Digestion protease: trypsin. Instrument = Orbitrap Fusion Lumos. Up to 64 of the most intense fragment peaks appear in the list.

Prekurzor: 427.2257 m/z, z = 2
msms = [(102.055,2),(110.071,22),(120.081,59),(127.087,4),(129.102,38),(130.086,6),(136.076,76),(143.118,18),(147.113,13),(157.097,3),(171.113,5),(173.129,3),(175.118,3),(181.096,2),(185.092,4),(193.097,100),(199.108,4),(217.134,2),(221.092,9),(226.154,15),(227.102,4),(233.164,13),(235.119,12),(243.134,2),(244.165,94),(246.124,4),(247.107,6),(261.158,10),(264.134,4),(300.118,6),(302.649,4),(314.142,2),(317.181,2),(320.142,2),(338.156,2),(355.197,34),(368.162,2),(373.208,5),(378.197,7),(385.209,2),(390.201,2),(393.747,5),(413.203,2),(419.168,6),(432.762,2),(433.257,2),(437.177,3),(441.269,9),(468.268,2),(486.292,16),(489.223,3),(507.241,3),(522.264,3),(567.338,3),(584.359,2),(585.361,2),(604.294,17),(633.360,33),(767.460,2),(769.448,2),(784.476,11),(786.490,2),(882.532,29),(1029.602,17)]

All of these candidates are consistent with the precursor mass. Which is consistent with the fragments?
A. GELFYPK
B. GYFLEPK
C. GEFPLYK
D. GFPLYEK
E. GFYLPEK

B fits best. Counting the matched b and y ions gives 2 for A, 8 for B, 1 for C, 1 for D and 4 for E.

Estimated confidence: 0.98
Annotation: 147.11 y1, 244.17 y2, 373.21 y3, 486.29 y4, 633.36 y5, 317.18 y5++, 221.09 b2, 368.16 b3, 129.10 y1-H2O, 130.09 y1-NH3, 226.15 y2-H2O, 355.20 y3-H2O, 390.20 y6-NH3++, 193.10 a2, 199.11 int(EP-CO), 227.10 int(EP), 233.16 int(FL-CO), 243.13 int(LE), 261.16 int(FL), 102.06 E immonium, 120.08 F immonium, 136.08 Y immonium